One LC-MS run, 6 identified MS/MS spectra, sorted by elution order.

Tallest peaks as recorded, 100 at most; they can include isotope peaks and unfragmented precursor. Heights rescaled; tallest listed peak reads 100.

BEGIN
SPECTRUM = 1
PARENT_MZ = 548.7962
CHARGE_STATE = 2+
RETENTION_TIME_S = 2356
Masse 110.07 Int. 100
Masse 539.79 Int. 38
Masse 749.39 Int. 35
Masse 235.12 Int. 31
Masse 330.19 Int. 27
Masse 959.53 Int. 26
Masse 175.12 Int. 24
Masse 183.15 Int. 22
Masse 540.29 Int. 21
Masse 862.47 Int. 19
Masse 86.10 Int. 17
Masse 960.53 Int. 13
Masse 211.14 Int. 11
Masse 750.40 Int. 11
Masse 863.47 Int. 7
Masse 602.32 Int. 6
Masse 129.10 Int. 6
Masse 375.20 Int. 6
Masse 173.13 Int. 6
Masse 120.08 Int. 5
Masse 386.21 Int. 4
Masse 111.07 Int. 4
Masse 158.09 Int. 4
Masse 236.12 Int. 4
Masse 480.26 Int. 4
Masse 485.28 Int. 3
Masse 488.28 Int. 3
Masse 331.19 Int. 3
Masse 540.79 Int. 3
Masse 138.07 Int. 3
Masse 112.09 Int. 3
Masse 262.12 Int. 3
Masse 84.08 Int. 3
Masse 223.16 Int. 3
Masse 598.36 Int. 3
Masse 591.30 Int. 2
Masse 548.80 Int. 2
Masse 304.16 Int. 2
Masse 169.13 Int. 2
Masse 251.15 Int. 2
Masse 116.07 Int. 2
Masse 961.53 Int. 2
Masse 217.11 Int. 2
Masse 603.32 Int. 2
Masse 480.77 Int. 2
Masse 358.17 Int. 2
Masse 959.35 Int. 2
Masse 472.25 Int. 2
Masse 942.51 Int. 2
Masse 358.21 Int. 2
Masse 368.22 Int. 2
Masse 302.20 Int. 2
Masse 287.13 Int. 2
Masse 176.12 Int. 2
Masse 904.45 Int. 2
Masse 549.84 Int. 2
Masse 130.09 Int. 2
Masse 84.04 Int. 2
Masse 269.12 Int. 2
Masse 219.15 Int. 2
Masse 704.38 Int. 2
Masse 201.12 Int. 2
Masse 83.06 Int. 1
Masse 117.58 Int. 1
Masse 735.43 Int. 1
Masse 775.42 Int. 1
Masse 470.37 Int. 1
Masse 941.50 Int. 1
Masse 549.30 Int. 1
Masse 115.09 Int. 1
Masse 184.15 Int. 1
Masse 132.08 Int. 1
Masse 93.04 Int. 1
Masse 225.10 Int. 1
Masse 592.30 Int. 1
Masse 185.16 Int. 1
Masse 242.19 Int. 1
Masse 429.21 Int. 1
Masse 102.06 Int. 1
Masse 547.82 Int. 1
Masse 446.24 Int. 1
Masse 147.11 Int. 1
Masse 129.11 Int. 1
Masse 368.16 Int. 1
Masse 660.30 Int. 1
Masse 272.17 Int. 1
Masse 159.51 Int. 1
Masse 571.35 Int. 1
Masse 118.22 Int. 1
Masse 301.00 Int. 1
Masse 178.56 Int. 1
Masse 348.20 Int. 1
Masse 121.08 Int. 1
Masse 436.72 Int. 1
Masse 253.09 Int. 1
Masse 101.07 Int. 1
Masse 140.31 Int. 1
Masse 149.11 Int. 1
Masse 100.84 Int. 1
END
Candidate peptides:
1. HPLFNLAER - high, 99%
Calculated mass: 1095.5825 Da; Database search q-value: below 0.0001; Source protein: Phosphopantetheine adenylyltransferase (coaD, A0A0K2GC93); Stretches of unproven order: none
Assigned peaks: imm E-18 (84.04), imm L/I (86.10), imm E (102.06), imm H (110.07), imm H 13C (111.07), imm R-17 (112.09), imm F (120.08), imm F 13C (121.08), imm R (129.11), y1-17 (158.09), y1 (175.12), y1 13C (176.12), internal-PL-28 (183.15), internal-PL-28 13C (184.15), internal-PL (211.14), b2-18 (217.11), b2 (235.12), b2 13C (236.12), internal-FN (262.12), y2-17 (287.13), y2 (304.16), b3-18 (330.19), b3-18 13C (331.19), y3-17 (358.17), internal-PLF (358.21), y3 (375.20), internal-FNLA (446.24), internal-PLFN (472.25), y8^2 (480.26), y8^2 13C (480.77), y4 (488.28), precursor-18^2 (539.79), precursor-18^2 13C (540.29), precursor-18^2 13C2 (540.79), b5-18 (591.30), b5-18 13C (592.30), y5 (602.32), y5 13C (603.32), b6-18 (704.38), y6 (749.39), y6 13C (750.40), b7-18 (775.42), y7 (862.47), y7 13C (863.47), b8-18 (904.45), y8-17 (942.51), y8 (959.53), y8 13C (960.53), y8 13C2 (961.53)

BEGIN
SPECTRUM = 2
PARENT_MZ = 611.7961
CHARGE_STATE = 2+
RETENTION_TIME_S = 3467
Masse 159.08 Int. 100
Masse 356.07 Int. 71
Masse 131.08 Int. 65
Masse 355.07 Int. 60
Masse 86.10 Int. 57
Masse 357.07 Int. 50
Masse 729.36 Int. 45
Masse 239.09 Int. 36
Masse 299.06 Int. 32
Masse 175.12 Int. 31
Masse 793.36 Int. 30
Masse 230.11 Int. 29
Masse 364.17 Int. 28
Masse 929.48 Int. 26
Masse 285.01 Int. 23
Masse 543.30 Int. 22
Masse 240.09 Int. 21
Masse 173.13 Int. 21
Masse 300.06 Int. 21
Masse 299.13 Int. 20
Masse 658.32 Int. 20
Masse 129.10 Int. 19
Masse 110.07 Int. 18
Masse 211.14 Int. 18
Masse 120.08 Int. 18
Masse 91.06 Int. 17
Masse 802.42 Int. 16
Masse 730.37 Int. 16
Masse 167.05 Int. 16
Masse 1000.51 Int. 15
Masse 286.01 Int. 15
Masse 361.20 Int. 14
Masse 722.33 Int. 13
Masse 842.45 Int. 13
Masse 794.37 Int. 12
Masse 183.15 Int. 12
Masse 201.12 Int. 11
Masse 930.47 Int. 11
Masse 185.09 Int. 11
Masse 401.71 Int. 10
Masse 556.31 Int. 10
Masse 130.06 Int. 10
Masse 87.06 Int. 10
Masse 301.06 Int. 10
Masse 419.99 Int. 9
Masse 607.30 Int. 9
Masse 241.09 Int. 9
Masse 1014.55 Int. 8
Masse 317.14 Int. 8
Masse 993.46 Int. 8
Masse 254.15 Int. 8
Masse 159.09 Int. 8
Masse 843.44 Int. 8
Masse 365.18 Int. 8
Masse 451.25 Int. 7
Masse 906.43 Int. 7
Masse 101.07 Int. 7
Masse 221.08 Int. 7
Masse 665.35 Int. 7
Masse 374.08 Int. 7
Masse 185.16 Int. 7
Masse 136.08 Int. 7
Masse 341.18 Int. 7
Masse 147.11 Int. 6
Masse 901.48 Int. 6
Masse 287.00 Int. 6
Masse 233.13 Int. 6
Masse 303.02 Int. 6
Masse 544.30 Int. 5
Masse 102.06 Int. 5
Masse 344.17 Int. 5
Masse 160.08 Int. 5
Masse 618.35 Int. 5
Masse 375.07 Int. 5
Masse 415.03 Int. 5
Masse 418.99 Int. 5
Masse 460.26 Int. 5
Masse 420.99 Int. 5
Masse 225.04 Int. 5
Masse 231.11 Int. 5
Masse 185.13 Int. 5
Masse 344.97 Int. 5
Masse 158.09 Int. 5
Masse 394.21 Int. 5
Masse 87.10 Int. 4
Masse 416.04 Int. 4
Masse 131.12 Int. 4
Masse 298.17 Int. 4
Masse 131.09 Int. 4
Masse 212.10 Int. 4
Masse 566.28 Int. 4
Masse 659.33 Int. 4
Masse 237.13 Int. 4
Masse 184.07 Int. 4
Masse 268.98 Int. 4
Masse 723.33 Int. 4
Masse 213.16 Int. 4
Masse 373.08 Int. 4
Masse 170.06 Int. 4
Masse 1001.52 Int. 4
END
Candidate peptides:
1. SAASLADM[+15.9949]VWR - high, 99%
Calculated mass: 1221.5812 Da; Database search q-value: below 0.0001; Source protein: Uncharacterized protein (NITMOv2_2413, A0A0K2GD02); Stretches of unproven order: S1-A2
Assigned peaks: imm L/I (86.10), imm L/I 13C (87.10), a2 (131.08), y1-17 (158.09), b2 (159.08), imm W (159.09), b2 13C (160.08), y1 (175.12), b3-18 (212.10), b3 (230.11), b3 13C (231.11), b4-18 (299.13), b4 (317.14), y2-17 (344.17), y2 (361.20), y3 (460.26), y4-64 (543.30), y4-64 13C (544.30), y4 (607.30), y5-64 (658.32), y5-64 13C (659.33), y5 (722.33), y5 13C (723.33), y6-64 (729.36), y6-64 13C (730.37), y6 (793.36), y6 13C (794.37), y7-64 (842.45), y7 (906.43), y8-64 (929.48), y8-64 13C (930.47), y8 (993.46), y9-64 (1000.51), y9-64 13C (1001.52)

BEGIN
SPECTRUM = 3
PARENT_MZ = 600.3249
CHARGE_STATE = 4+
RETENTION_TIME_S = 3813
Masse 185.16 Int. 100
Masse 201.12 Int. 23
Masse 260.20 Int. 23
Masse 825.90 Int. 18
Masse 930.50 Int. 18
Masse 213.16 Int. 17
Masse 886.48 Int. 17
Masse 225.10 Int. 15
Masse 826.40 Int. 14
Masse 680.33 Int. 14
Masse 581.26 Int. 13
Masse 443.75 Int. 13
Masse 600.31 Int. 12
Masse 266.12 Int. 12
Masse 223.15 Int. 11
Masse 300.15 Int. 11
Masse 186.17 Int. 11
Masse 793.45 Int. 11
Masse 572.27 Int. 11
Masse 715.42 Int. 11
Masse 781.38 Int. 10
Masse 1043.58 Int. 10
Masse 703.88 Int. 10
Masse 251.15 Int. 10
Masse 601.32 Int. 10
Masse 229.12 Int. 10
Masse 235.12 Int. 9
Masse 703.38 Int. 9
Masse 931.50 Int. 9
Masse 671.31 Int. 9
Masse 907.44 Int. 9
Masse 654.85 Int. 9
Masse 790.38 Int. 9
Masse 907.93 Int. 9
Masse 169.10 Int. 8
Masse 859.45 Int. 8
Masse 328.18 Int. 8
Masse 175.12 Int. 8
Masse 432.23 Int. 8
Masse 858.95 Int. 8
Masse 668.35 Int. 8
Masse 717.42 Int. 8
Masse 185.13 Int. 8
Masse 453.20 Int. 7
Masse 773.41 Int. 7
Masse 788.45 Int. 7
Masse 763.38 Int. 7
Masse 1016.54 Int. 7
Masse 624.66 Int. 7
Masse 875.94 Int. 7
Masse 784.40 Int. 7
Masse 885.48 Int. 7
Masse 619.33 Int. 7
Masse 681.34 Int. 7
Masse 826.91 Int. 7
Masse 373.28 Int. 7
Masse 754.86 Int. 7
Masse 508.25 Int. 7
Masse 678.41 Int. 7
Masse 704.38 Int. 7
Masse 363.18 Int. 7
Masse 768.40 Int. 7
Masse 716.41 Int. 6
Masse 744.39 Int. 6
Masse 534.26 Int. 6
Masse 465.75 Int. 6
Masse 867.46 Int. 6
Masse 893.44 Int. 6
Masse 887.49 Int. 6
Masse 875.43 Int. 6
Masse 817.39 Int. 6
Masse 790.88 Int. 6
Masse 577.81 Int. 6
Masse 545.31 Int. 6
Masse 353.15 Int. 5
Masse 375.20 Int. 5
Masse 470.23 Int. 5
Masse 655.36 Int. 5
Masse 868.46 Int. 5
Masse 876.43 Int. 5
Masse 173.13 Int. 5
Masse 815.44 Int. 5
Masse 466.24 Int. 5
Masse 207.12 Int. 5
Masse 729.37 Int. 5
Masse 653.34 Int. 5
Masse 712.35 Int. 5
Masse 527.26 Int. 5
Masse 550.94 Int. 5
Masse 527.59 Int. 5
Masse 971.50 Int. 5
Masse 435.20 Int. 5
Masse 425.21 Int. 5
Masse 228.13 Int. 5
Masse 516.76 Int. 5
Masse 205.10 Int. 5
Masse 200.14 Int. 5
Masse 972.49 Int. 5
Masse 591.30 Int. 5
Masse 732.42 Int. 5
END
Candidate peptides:
1. LVDLSHQVTPHQIHDAAYLLK - high, 99%
Calculated mass: 2397.2805 Da; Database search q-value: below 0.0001; Source protein: Adenosyl-chloride synthase (NITMOv2_3319, A0A0K2GGF8); Stretches of unproven order: L1-V2, S5-H6, Q7-T9, H11-Q12, A16-Y18, L20-K21
Assigned peaks: a2 (185.16), a2 13C (186.17), b2 (213.16), y2 (260.20), b3 (328.18), internal-SHQ (353.15), internal-PHQ (363.18), y3 (373.28), y8^2 (465.75), y10-17^2 (577.81), y17^3 (653.34), y11^2 (654.85), y11^2 13C (655.36), y6 (678.41), y12^2 (703.38), y12^2 13C (703.88), y12^2 13C2 (704.38), y19^3 (729.37), y7 (793.45), y15-17^2 (858.95), y15-17^2 13C (859.45), y15^2 (867.46), y8 (930.50), y8 13C (931.50), y9 (1043.58)

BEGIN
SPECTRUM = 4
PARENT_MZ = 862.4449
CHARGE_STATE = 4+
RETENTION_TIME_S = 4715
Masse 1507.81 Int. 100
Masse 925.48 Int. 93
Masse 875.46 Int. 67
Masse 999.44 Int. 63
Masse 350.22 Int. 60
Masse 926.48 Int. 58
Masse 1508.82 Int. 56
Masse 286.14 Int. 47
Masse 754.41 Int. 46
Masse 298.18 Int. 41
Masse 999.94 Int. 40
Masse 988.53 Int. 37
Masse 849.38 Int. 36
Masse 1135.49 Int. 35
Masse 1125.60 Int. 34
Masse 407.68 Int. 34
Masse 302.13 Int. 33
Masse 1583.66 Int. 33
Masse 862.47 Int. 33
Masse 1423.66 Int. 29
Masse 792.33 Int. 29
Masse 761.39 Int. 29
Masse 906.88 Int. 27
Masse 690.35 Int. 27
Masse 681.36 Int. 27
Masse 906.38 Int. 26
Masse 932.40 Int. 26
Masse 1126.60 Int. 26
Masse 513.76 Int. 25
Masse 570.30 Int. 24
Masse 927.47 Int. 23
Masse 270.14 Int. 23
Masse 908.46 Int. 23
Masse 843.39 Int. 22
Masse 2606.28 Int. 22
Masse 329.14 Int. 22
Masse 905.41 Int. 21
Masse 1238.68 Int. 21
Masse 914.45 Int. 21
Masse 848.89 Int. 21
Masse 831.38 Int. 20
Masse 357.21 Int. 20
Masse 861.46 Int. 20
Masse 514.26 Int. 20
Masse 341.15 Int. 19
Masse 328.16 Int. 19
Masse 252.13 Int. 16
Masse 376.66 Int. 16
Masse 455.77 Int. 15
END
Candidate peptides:
1. LVHPNDHVNLGQSSNDVIPTAIHIAASETIQR - fairly high, 90%
Calculated mass: 3445.7702 Da; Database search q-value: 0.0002; Source protein: Fumarate hydratase class II (fumC, A0A0K2GC26); Stretches of unproven order: L1-H3, P4-N9, G11-I18, P19-A21, A25-R32
Assigned peaks: internal-PTA-18 (252.13), internal-PTA (270.14), internal-NDV (329.14), b3 (350.22), b9^2 (513.76), b9^2 13C (514.26), b10^2 (570.30), y14^2 (754.41), y8 (875.46), y9 (988.53), y10 (1125.60), y10 13C (1126.60), y11 (1238.68), y14 (1507.81), y14 13C (1508.82)

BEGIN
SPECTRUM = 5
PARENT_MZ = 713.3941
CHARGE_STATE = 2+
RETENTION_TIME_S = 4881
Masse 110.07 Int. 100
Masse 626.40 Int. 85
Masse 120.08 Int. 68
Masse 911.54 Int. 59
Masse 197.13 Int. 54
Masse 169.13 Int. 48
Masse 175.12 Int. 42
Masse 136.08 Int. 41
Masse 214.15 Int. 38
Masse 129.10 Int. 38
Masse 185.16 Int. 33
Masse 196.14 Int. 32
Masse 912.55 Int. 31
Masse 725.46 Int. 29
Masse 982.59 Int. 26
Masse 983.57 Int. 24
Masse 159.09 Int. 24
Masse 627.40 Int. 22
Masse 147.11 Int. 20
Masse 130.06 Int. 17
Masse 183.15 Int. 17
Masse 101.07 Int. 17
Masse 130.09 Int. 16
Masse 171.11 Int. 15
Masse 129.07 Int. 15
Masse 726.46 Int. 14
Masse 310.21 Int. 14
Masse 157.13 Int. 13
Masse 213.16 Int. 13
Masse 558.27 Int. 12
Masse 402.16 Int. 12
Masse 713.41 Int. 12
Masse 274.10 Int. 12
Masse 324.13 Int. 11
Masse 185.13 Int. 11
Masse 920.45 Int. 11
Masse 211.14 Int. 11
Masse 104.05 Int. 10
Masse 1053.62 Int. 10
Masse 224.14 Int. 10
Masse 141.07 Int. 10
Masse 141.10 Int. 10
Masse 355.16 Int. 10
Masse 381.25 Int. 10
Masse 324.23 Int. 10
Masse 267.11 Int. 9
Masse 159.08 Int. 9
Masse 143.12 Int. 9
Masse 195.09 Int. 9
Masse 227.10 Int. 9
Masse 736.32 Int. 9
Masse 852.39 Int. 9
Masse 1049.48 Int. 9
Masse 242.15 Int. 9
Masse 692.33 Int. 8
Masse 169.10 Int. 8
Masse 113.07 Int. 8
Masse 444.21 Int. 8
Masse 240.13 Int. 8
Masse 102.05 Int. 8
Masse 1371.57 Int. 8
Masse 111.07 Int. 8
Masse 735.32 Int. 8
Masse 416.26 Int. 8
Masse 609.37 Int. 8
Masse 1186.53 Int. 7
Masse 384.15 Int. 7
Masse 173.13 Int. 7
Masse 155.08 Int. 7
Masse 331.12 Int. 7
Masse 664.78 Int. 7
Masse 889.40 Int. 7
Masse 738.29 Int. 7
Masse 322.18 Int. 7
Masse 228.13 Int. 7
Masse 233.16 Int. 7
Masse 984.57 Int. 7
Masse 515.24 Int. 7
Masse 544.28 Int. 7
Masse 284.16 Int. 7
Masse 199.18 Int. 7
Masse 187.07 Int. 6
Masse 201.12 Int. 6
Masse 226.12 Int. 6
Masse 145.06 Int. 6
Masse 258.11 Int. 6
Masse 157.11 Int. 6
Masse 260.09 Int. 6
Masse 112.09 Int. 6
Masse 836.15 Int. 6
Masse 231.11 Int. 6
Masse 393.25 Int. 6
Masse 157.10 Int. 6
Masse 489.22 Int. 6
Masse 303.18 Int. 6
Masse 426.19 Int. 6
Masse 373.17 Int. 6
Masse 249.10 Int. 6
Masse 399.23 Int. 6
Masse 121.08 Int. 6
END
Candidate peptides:
1. LGSDAAWVPILAGR - high, 99%
Calculated mass: 1424.7776 Da; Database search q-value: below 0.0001; Source protein: Putative Oxidoreductase with FAD/NAD(P)-binding domain (NITMOv2_2036, A0A0K2GBY1); Stretches of unproven order: L1-G2, S3-D4, P9-I10, A12-G13
Assigned peaks: imm R-17 (112.09), a2 (143.12), y1-18 (157.11), imm W (159.09), b2 (171.11), y1 (175.12), b3-18 (240.13), internal-LAG (242.15), internal-DAA (258.11), internal-GSD (260.09), internal-SDA (274.10), y3 (303.18), internal-VPI (310.21), internal-PIL (324.23), internal-GSDA (331.12), b4-18 (355.16), b4 (373.17), y4-17 (399.23), y4 (416.26), b5-18 (426.19), b5 (444.21), b6 (515.24), y6-17 (609.37), y6 (626.40), y6 13C (627.40), y7 (725.46), y8 (911.54), y8 13C (912.55), y9 (982.59), y10 (1053.62)

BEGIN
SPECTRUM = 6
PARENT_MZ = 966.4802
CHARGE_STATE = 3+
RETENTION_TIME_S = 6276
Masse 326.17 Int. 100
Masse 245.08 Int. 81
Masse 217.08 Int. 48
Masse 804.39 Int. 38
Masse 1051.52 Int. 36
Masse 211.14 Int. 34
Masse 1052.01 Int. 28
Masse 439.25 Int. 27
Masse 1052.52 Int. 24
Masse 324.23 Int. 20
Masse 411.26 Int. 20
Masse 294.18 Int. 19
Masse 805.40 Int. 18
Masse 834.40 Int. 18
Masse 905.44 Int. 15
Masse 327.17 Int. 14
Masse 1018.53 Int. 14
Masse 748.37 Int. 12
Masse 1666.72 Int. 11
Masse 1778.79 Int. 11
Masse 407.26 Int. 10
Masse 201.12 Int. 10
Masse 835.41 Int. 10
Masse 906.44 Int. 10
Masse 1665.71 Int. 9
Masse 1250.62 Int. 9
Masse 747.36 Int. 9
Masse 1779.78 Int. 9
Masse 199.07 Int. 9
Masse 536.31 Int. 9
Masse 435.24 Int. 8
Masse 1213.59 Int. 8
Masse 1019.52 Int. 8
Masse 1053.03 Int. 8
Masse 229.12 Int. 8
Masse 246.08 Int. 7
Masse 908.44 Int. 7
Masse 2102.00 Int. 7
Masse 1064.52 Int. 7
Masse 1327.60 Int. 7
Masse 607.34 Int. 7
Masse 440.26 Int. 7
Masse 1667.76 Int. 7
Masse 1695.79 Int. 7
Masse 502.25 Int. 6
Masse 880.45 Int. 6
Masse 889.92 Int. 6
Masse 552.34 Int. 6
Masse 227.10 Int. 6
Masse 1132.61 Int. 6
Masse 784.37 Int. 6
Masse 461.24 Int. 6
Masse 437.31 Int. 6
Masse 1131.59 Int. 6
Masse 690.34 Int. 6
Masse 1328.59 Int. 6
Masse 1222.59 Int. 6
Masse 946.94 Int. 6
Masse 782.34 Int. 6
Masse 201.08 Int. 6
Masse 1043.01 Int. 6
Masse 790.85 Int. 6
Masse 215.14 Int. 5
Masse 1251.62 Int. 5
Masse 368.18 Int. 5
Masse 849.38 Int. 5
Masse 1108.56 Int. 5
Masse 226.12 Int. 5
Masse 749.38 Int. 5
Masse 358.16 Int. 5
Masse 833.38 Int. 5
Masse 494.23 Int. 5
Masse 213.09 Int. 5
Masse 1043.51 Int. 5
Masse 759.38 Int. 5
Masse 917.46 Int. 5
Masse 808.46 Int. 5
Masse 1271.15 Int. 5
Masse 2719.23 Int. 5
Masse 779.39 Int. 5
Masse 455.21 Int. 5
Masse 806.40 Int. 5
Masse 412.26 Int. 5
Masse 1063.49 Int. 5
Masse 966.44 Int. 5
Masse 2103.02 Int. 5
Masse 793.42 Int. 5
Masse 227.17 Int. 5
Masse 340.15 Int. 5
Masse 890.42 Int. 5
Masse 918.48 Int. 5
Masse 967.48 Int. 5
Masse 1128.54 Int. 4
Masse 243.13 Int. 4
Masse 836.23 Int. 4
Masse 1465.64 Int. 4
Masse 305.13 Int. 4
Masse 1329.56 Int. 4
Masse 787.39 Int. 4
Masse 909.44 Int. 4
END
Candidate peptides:
1. DELPIDIPLIISNHDTC[+57.0215]ASWAELFK - high, 99%
Calculated mass: 2896.4317 Da; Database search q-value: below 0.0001; Source protein: Formyltetrahydrofolate deformylase (purU, A0A0K2G6V3); Stretches of unproven order: D1-E2, I5-I7, P8-I10, S12-H14, D15-A18, F24-K25
Assigned peaks: a2 (217.08), b2 (245.08), b2 13C (246.08), y2 (294.18), internal-LPI (324.23), internal-PID (326.17), internal-PID 13C (327.17), b3-18 (340.15), b3 (358.16), y3 (407.26), internal-IPLI (437.31), internal-LPID (439.25), internal-LPID 13C (440.26), b4 (455.21), y4 (536.31), y5 (607.34), y6 (793.42), y14^2 (833.38), y7 (880.45), y15^2 (889.92), y15^2 13C (890.42), y18-17^2 (1043.01), y18-17^2 13C (1043.51), y18^2 (1051.52), y18^2 13C (1052.01), y18^2 13C2 (1052.52), y18^2 13C3 (1053.03), y21-17^2 (1213.59), y11 (1327.60), y14 (1665.71), y14 13C (1666.72), y15 (1778.79), y15 13C (1779.78), y18 (2102.00), y18 13C (2103.02)

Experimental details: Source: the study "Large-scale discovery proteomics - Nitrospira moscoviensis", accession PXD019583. The analysed material came from Nitrospira moscoviensis. Conditions of this sample: run type: fraction series; strain: M-1; genome: NZ_CP011801.1; material: cells; medium: NOB mineral salts medium with nitrite; setting: membrane bioreactor, steady state; extract: soluble protein fraction, high pH reversed-phase fractionated; fraction: high pH fraction 6. The sample was digested using trypsin. Run on Q Exactive.